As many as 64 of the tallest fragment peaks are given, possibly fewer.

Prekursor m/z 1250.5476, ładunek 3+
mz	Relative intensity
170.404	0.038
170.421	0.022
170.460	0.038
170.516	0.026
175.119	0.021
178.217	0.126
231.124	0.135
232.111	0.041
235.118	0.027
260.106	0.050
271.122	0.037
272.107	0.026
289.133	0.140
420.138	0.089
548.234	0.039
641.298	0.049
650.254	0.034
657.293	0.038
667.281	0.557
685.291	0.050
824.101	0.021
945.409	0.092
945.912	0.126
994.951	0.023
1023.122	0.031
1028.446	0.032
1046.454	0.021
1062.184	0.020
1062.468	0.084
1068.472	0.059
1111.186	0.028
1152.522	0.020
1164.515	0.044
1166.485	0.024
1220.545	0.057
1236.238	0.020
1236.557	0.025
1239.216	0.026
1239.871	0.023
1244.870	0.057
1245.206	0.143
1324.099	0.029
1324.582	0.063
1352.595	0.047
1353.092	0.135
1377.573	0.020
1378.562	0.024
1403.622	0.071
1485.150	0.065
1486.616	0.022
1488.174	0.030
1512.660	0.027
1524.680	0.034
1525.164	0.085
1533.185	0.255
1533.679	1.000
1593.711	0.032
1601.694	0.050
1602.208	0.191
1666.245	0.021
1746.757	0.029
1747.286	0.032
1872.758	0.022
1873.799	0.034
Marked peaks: y1 175.12; a2 232.11; internal-HP 235.12; b2 260.11; internal-C(cam)K 289.13; b3 420.14; b4 548.23; y6-NH3 650.25; a5 657.29; y6 667.28; b5 685.29; b7 945.41; y17 2+ 994.95; b8-H2O 1028.45; b8 1046.45; y10 1166.49; precursor-NH3 3+ 1244.87; precursor-NH3 3+ iso1 1245.21; y23 2+ 1324.10; y24 2+ 1352.60; y24 2+ iso1 1353.09; y12 1377.57; b25 2+ 1485.15; y27-NH3 2+ 1524.68; y27 2+ 1533.19; y13 1533.68; y28 2+ 1601.69
Interpretation: C(cam)VC(cam)KHPYTGPSC(cam)SQVVPVC(cam)RPNPC(cam)QNSGTC(cam)SR, probability 90%
Mods: carbamidomethylation on C1, carbamidomethylation on C3, carbamidomethylation on C12, carbamidomethylation on C19, carbamidomethylation on C24 and carbamidomethylation on C30 | Chemical formula: C150H241N51O50S6 | Precursor mass error: +0.1 ppm | Explained intensity: 64% | Bonds covered: 14 of 31 | Observed mass: 3748.621 Da

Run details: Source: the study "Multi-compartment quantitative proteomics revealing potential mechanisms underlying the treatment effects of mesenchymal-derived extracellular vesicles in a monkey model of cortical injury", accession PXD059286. Source species: Macaca mulatta. Conditions of this sample: material: depleted plasma; health: cortical injury of primary motor cortex; time: 14 days after injury (before second infusion). Digestion of the proteins employed trypsin. How were the spectra acquired? On Orbitrap Fusion Lumos, using HCD.